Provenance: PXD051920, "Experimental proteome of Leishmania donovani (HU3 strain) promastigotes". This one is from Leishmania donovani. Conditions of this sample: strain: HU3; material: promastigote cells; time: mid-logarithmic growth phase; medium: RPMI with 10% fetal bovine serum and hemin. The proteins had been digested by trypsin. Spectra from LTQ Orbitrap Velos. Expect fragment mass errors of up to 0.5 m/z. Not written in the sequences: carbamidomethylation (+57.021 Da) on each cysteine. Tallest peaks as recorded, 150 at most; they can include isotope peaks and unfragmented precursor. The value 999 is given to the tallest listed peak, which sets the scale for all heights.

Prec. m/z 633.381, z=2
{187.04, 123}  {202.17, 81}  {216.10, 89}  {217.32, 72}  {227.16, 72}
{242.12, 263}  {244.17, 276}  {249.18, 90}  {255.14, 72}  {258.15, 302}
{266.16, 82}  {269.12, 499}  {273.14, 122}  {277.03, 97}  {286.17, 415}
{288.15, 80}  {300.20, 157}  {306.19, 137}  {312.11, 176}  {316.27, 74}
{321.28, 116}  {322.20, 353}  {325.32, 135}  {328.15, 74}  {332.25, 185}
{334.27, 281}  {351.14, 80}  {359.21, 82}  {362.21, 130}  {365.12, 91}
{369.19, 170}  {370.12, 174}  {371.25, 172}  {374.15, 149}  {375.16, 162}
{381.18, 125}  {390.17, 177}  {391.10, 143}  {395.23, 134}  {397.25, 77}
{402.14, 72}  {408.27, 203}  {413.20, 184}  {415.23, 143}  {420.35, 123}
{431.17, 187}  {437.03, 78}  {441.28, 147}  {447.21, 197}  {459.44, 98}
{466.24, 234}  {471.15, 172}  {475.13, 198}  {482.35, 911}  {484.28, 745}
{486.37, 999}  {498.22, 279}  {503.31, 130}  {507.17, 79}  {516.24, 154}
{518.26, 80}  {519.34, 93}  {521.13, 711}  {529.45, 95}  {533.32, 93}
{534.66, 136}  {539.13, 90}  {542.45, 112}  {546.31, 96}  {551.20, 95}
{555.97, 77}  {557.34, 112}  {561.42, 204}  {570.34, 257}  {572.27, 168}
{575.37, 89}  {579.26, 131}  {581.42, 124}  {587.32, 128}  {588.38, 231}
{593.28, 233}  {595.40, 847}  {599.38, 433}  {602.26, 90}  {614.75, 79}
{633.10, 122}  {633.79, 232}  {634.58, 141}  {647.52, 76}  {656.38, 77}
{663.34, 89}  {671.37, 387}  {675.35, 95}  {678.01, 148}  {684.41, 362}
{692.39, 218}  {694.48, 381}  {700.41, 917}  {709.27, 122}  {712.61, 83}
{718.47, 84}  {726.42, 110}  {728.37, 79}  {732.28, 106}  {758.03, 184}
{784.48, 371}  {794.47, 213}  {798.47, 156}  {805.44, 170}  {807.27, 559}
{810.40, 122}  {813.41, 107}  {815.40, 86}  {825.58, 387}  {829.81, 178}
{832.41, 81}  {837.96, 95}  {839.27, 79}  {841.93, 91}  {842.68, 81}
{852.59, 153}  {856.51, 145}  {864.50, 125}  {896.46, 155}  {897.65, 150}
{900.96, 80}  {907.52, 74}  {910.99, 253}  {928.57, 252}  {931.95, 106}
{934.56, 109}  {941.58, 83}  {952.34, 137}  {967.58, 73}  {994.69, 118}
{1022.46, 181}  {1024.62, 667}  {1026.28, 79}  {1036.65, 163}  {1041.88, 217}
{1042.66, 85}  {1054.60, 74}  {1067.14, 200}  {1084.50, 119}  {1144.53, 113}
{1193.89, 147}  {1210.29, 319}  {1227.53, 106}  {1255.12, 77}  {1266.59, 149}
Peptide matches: {"IQQAMVLPLPR": 0.99}
Matched intensity: 17%
Bond coverage: 6 of 10
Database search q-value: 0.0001
Residues the ladder does not order: I1-Q2, Q3-A4, P8-L9, P10-R11
Assigned peaks: 482.35 = y4+, 595.40 = y5+, 1024.62 = y9+, 671.37 = b6+, 825.58 = y7+, 694.48 = y6+, 784.48 = b7+, 242.12 = b2+, 572.27 = b5+, 441.28 = b4+, 864.50 = b8-NH3+, 994.69 = b9+, 255.14 = y2-NH3+